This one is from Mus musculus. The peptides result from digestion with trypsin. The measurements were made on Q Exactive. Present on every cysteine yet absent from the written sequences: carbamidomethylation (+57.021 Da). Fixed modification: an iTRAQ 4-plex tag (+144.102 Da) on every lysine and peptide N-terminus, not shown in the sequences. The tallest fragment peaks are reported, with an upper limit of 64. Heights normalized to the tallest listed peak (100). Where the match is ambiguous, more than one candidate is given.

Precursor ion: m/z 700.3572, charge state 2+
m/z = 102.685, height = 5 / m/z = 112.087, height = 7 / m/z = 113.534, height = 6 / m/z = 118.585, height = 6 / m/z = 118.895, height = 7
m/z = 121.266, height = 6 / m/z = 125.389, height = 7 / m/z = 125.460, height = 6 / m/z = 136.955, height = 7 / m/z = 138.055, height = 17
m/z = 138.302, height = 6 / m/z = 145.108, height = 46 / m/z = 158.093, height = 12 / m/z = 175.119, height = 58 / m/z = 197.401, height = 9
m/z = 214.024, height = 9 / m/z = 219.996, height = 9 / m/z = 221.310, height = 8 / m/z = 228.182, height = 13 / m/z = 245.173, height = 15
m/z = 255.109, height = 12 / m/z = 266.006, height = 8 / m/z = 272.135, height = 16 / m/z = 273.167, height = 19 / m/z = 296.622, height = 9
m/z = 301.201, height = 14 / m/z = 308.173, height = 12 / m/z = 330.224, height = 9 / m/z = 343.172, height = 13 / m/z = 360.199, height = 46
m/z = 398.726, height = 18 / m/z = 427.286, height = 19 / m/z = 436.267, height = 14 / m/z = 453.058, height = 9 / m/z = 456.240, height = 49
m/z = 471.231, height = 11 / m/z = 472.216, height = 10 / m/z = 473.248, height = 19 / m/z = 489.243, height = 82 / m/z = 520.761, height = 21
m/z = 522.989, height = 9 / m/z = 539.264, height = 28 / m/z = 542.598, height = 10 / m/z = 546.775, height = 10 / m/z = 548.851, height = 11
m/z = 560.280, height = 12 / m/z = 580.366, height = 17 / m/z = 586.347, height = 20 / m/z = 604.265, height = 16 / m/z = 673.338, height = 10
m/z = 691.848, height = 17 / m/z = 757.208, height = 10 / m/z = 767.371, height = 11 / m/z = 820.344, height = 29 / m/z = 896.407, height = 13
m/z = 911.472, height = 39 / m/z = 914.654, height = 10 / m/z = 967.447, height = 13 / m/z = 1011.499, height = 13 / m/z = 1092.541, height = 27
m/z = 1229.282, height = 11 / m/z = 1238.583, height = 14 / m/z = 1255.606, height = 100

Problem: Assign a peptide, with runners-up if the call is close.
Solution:
- YKSEDEANR [high, 99%]

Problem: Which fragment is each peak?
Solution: 112.09 (imm(R-NH3)), 145.11 (whole tag), 158.09 (y1-NH3), 175.12 (y1), 272.14 (y2-NH3), 308.17 (b1), 343.17 (y3-NH3), 360.20 (y3), 398.73 (b4++), 456.24 (b5++), 471.23 (y4-H2O), 472.22 (y4-NH3), 489.24 (y4), 520.76 (b6++), 546.78 (y8++), 580.37 (b2), 604.27 (y5), 691.85 (prec-NH3++), 820.34 (y7), 911.47 (b5), 1092.54 (y8)

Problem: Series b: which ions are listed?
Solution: b1, b2, b4, b5 and b6.

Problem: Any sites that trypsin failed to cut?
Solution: Missed cleavage count: 1; located after K2.

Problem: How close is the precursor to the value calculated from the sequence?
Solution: Since the calculated m/z is 700.3564, the error works out to +1.1 ppm.